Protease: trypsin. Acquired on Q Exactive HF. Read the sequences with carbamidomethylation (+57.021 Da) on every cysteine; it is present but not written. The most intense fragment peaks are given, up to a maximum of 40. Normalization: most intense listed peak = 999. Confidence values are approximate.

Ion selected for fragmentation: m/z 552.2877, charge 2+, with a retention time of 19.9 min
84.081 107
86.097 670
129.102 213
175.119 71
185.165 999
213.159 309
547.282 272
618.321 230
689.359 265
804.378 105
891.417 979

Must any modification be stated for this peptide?
Modifications to report: none.

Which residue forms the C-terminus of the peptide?
R, arginine.

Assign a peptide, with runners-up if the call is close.
VLSDAAGEVSR
Match probability: 0.99

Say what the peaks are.
185.165 [a2+], 891.417 [y9+], 86.097 [L/I immonium], 213.159 [b2+], 547.282 [y5+], 689.359 [y7+], 618.321 [y6+], 804.378 [y8+], 175.119 [y1+]

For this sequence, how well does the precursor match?
By calculation the m/z is 552.2882, which means an error of -0.9 ppm.

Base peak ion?
m/z 185.165 is assigned as a2+, that is, the first 2 residues (VL), charge 1+, minus CO.